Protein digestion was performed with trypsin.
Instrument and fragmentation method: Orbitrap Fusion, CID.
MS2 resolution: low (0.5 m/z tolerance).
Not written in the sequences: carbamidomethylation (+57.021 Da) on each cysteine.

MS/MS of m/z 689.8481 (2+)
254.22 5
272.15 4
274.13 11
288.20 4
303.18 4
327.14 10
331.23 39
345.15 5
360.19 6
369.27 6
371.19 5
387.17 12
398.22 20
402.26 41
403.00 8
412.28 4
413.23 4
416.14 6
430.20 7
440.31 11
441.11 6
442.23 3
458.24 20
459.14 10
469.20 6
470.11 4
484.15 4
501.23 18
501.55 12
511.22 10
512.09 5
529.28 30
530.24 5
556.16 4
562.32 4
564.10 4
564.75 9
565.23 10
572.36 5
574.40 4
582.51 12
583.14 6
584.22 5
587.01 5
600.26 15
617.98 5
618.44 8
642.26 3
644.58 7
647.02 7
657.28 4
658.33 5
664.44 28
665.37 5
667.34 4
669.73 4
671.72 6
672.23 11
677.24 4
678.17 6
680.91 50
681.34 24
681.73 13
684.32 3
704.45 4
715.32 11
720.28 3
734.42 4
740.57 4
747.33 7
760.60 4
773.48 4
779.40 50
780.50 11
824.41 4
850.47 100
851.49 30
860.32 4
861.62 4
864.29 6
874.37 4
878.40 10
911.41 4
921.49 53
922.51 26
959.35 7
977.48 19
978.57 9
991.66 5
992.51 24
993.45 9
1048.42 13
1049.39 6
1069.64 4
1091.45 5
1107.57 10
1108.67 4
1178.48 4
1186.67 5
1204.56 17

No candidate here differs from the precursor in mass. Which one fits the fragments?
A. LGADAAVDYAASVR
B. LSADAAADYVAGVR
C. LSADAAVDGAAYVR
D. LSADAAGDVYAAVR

Answer: B
Match counts for b and y ions: 4 for A, 21 for B, 11 for C and 14 for D.

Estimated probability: 99%
Peak labels:
274.13	y2+
331.23	y3+
402.26	y4+
664.44	y6+
779.40	y7+
850.47	y8+
921.49	y9+
992.51	y10+
1107.57	y11+
272.15	b3+
387.17	b4+
458.24	b5+
529.28	b6+
600.26	b7+
715.32	b8+
878.40	b9+
977.48	b10+
1048.42	b11+
1204.56	b13+
254.22	b3-H2O+
369.27	b4-H2O+
440.31	b5-H2O+
511.22	b6-H2O+
860.32	b9-H2O+
1186.67	b13-H2O+
430.20	a5+
572.36	a7+
501.23	y5+ or a6+
680.91	precursor-H2O++
530.24	b6+ isotope
665.37	y6+ isotope
780.50	y7+ isotope
851.49	y8+ isotope
922.51	y9+ isotope
978.57	b10+ isotope
993.45	y10+ isotope
1049.39	b11+ isotope
1108.67	y11+ isotope